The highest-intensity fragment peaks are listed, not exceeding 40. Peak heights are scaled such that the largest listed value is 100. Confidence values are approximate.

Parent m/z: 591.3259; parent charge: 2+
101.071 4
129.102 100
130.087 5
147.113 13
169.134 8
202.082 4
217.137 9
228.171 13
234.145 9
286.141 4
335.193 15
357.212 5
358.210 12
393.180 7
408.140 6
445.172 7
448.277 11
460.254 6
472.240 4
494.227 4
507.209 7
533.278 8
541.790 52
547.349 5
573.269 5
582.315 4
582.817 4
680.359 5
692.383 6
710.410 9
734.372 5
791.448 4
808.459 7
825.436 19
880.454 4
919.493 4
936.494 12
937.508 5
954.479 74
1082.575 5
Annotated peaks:
147.11 → y1 +K
234.15 → y2 +S
335.19 → y3 +T
448.28 → y4 +I
547.35 → y5 +V
710.41 → y6 +Y
825.44 → y7 +D
954.48 → y8 +E
1082.58 → y9 +K
541.79 → y9 2+
228.17 → b2 +VK
357.21 → b3 +E
472.24 → b4 +D
734.37 → b6 +YV
129.10 → y1-H2O
130.09 → y1-NH3
533.28 → y9-NH3 2+
582.32 → p-H2O 2+
582.82 → p-NH3 2+
408.14 → internal-EDY
507.21 → internal-EDYV
Candidate: VKEDYVITSK
Certainty: 99%
Molecular formula: C53H88N12O18; Monoisotopic mass: 1180.6340 Da; Cleavages seen: 9 of 9; Protein: Tyrosine--tRNA ligase (tyrS, F0RE61); Organism: Cellulophaga lytica; Neutral mass: 1180.637 Da; Order not shown by the fragments: none

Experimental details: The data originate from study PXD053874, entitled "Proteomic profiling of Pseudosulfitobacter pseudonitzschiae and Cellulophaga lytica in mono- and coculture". Species listed for the study: Cellulophaga lytica and Pseudosulfitobacter pseudonitzschiae. Recorded for this sample: material: cells from agar colonies; medium: RMAR agar (1.2% agar). Enzymatic digestion was performed using trypsin. The measurements used Orbitrap Exploris 480 as the mass spectrometer and HCD for fragmentation.